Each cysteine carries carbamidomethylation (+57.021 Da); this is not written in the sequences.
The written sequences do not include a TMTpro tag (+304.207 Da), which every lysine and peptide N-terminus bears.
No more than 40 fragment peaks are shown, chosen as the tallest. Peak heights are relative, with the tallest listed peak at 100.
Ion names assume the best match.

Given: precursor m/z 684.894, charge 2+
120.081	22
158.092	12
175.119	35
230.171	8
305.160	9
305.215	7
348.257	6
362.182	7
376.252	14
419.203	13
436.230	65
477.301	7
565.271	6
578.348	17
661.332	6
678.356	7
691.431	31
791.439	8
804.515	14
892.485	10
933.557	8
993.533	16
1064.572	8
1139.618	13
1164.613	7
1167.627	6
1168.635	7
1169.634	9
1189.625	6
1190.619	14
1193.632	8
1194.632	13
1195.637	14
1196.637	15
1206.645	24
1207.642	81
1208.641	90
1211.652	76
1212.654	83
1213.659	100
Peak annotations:
120.081: imm F
158.092: y1-NH3
175.119: y1
305.160: y2-NH3
305.215: whole tag
348.257: a1
362.182: y3-NH3
376.252: b1
419.203: y4-NH3
436.230: y4
477.301: b2
565.271: y5
578.348: b3
661.332: y6-NH3
678.356: y6
691.431: b4
791.439: y7
804.515: b5
892.485: y8
933.557: b6
993.533: y9
Best match: ATTLLEGGFR
Confidence: 0.99
PTMs: only the fixed ones | Formula: C55[13C]7H102N14[15N]2O18 | Bonds covered: 7 of 9 | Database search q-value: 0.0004 | Protein: E3 ubiquitin-protein ligase RNF220 (RNF220, Q5VTB9) | Residues: 366-375 | Neutral mass: 1367.773 Da | Stretches of unproven order: G7-F9

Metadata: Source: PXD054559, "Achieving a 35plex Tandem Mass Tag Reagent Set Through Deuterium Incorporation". The sample is from Homo sapiens. The sample: material: cells. Proteins were subjected to digestion with trypsin. Acquired with HCD fragmentation.